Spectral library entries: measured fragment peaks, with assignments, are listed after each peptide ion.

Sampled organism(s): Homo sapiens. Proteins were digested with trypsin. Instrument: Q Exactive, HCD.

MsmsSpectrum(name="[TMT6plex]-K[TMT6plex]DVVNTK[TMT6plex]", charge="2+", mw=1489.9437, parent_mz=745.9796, mz_values=[110.072,148.308,148.318,148.429,148.531,148.541,155.126,156.123,157.133,158.129,159.133,173.150,175.120,175.156,176.160,182.093,186.153,186.433,186.493,186.556,186.619,188.160,229.168,230.170,244.337,248.182,313.243,351.730,363.776,363.816,368.676,368.718,373.730,376.276,378.712,383.808,412.272,433.305,450.797,459.316,477.327,507.824,531.346,544.835,547.340,559.435,587.428,591.370,604.454,630.473,647.405,658.414,658.908,666.917,667.420,667.917,668.421,668.921,685.463,690.436,696.763,701.447,702.455,702.580,715.465,723.474,723.963,726.087,728.464,736.969,737.471,760.444,773.539,789.503,800.537,801.523,872.593,900.590,904.523,1014.639,1015.628,1025.583,1071.668,1087.682,1088.654,1097.652,1115.676,1133.691,1176.687,1178.698,1182.704,1245.018,1261.799,1262.776,1315.793,1316.805,1317.806,1332.832,1333.829,1334.829], intensity_values=[82,24,26,19,17,24,75,63,72,18,30,73,61,33,48,54,31,21,116,107,52,83,26,1000,18,127,18,25,19,32,18,28,33,315,19,19,18,20,24,21,123,18,18,20,32,71,231,226,32,29,22,29,51,25,32,61,74,100,27,152,19,60,571,17,22,17,98,22,119,104,162,18,53,245,20,224,64,199,155,183,75,18,24,22,20,20,70,114,33,31,27,20,166,91,86,108,130,315,662,837], ann=["","","","","","","","","","","","","","","","","","","","","","","","tag ion","","","","","","","","","","y1","","","","","b4 2+","y2-H2O","y2","b5 2+","","","","a1","b1","y3","","","","","","","","","","","","y4","","","b2","","","","","","","p-H2O 2+","p-NH3 2+","","a3","y5","","b3","a4","b4","y6","b5","","","","a6","","b6-H2O","b6","","","","","","","","","","","","",""])
Confidence: 99%

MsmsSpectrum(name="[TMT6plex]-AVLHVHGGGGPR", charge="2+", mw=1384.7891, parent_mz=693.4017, mz_values=[109.428,110.072,112.087,113.072,115.087,117.223,136.634,143.120,153.996,155.126,156.123,157.133,158.092,173.150,173.349,173.411,173.474,175.119,176.159,186.153,188.160,195.088,209.140,212.140,229.167,230.170,237.136,251.150,255.145,272.172,273.213,301.207,309.131,312.167,325.714,329.194,350.220,351.180,356.182,366.152,372.280,399.290,400.276,408.199,417.299,429.779,437.229,440.228,443.236,443.776,465.224,465.300,472.286,480.230,481.221,483.232,485.367,500.259,500.800,513.360,529.309,543.302,557.820,577.286,602.277,603.266,614.857,620.293,622.424,637.318,650.418,663.386,676.360,684.396,684.894,716.355,719.358,721.488,726.342,736.383,749.487,856.411,873.445,886.544,926.513,969.499,986.530,988.488,1057.595,1068.568,1085.594,1114.629,1156.632,1169.640,1210.652,1211.648,1227.674,1228.674,1229.673,1230.438], intensity_values=[25,592,107,42,32,23,25,24,23,49,48,28,26,53,45,36,20,100,53,31,88,105,102,148,28,826,116,84,185,77,391,948,35,52,110,35,117,22,51,116,349,31,1000,33,32,24,45,28,81,35,33,22,41,82,41,43,130,320,49,873,94,22,131,175,49,31,114,219,291,667,803,181,43,116,182,40,38,75,27,486,365,92,697,81,28,92,528,26,27,38,350,34,228,25,76,146,332,705,798,35], ann=["","H immonium","R-NH3 immonium","","","","","","","","","","y1-NH3","","","","","y1","","","","internal HG","internal HV-CO","","","tag ion","internal HV","internal LH","y2-NH3","y2","a1","b1","internal HGGG","y3-NH3","","y3","internal VLH","internal VHGG","","","a2","","b2","","","","y9 2+","","y5","b6 2+","","","b7 2+","","","y6-NH3","a3","y6","b8 2+","b3","b9 2+","y11 2+","b10 2+","","","","","y7-NH3","a4","y7","b4","","","p-H2O 2+","p-NH3 2+","","y8-NH3","a5","","y8","b5","y9-NH3","y9","b6","","y10-NH3","y10","","","y11-NH3","y11","b10","","","","","","","",""])
Confidence: 99%

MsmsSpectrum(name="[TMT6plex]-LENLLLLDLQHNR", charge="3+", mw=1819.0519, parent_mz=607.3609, mz_values=[101.071,110.072,112.064,112.087,146.584,159.786,171.411,174.854,175.119,183.114,199.181,201.124,213.615,221.103,227.177,229.117,230.170,248.114,249.097,252.110,255.109,268.638,269.133,272.136,289.162,315.260,334.185,342.202,343.254,363.141,366.188,379.210,392.161,409.194,426.222,444.300,448.240,472.297,519.241,520.229,536.268,537.255,554.280,558.346,579.329,585.340,586.340,586.415,650.339,667.364,669.363,671.430,698.426,699.424,699.532,765.366,782.390,784.509,811.505,812.509,812.661,835.440,878.443,895.475,925.589,991.537,1008.559,1121.634,1153.704,1154.692], intensity_values=[22,139,11,14,20,29,18,15,87,15,54,42,22,17,36,29,56,18,32,45,15,18,30,48,81,38,22,49,100,16,17,16,13,96,168,18,25,213,20,18,21,44,136,98,15,53,1000,14,43,398,15,278,45,899,11,64,383,55,21,467,11,16,37,328,121,39,237,35,42,20], ann=["Q immonium","H immonium","","R-NH3 immonium","","","","","y1","","internal LL-CO","internal LD-CO","y3 2+","","internal LL","internal LD","tag ion","","","internal HN","","","y4-NH3 2+","y2-NH3","y2","a1","y5 2+","internal LLD","b1","","","internal LQH","","y3-NH3","y3","a2","y7 2+","b2","","","y4-H2O","y4-NH3","y4","a3","","","b3","","y5-NH3","y5","","a4","","b4","","y6-NH3","y6","a5","","b5","","","y7-NH3","y7","b6","y8-NH3","y8","y9","b8",""])
Confidence: 99%

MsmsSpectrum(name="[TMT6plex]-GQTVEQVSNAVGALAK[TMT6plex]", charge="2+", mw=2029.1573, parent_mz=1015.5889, mz_values=[100.104,101.072,110.072,112.837,112.846,112.893,112.902,120.081,136.076,138.055,158.137,168.066,175.120,176.160,186.077,188.160,204.087,229.168,230.171,248.182,259.197,273.121,274.092,287.192,304.220,376.276,387.256,415.250,433.300,447.314,472.269,473.332,483.225,486.275,488.304,498.296,516.299,531.328,560.398,571.338,587.372,590.319,597.358,615.368,622.330,631.436,675.409,687.456,688.457,703.404,716.417,743.419,744.411,761.436,787.527,844.474,855.465,858.565,871.466,872.469,902.506,943.543,951.519,970.534,971.538,972.563,973.595,993.572,998.562,1006.585,1007.079,1040.562,1041.585,1058.571,1059.637,1144.615,1154.600,1155.598,1158.705,1172.611,1215.660,1243.649,1269.745,1286.770,1325.690,1342.720,1398.767,1399.743,1415.809,1470.780,1514.878,1583.852,1615.934,1616.925,1654.913,1655.887,1801.009,1855.017,1856.031,1873.042], intensity_values=[50,35,75,44,88,39,81,33,43,220,51,97,41,113,33,99,85,40,1000,89,42,40,43,164,36,724,171,348,41,569,83,37,34,72,173,47,556,52,343,46,218,68,63,508,194,189,34,38,795,52,118,42,644,123,329,155,37,210,42,796,36,104,119,38,482,231,61,58,33,155,332,50,37,161,497,39,49,52,181,264,58,349,69,146,38,257,34,143,187,138,53,80,44,52,48,44,53,34,116,477], ann=["","Q immonium","","","","","","","","","","","","","","","","","tag ion","","a1","internal SNA","","b1","","y1","a2","b2","","y2","","","","","a3","","b3","","y3","y10-NH3 2+","a4","","b4-H2O","b4","","y4","","","y5","","a5","","b5","","y6","a6","","y7","","b6","","a7","","","b7","","","","","p-H2O 2+","p-NH3 2+","b8-H2O","","b8","y9","a9","b9-H2O","b9-H2O iso1","y10","b9","a10","b10","y11-NH3","y11","b11-NH3","b11","","b12","y12","b13","y13","b14","y14","y14 iso1","b15","","","","",""])
Confidence: 99%

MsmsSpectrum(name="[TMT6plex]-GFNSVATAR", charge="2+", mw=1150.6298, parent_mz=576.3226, mz_values=[110.071,112.087,114.067,115.087,116.071,120.081,145.097,155.081,158.093,173.092,173.150,175.119,175.155,186.124,186.152,187.108,188.160,226.119,229.129,230.170,246.156,248.181,259.196,262.119,268.129,273.213,287.192,289.206,301.206,301.242,309.167,312.168,315.260,318.172,329.240,330.178,343.253,347.204,358.700,365.237,367.706,372.244,376.275,386.262,401.214,406.266,414.293,418.239,433.299,434.257,472.549,504.336,517.311,520.317,543.323,543.825,544.856,548.304,549.300,554.309,567.317,567.815,601.388,604.340,607.341,617.325,634.357,635.335,653.382,658.413,701.354,706.409,716.387,718.387,734.403,771.448,777.424,781.439,795.417,805.439,862.461,865.452,878.483,888.475,906.487,922.473,923.493,950.487,951.483,952.490,975.500,976.491,977.504,978.511,979.500,991.564,992.591,993.513,994.515,995.526], intensity_values=[86,128,55,79,95,107,66,61,220,112,43,657,60,42,70,31,134,39,144,1000,85,92,69,39,42,43,149,21,68,28,59,32,45,36,44,109,84,44,62,36,43,33,170,61,63,88,61,66,74,110,28,58,45,72,62,87,64,223,45,106,88,116,30,82,165,115,20,664,47,26,42,183,45,115,382,52,55,35,43,377,60,94,45,76,150,208,118,46,46,51,21,43,112,121,101,49,60,256,613,933], ann=["","R-NH3 immonium","","","","F immonium","","","y1-NH3","","","y1","","","","","","","y2-NH3","tag ion","y2","","a1","","","","b1","","","","","","","","","y3-NH3","","y3","","","","","","","y4-NH3","a2","","y4","","b2","","","y5","","","","","b3","","","p-H2O 2+","p-H2O 2+ iso1","","y6","a4","b4-H2O","","b4","","","y7-NH3","a5","b5-H2O","y7","b5","","","","","b6","","y8","","b7-H2O","b7","","","","","","","","","","","","","","",""])
Confidence: 99%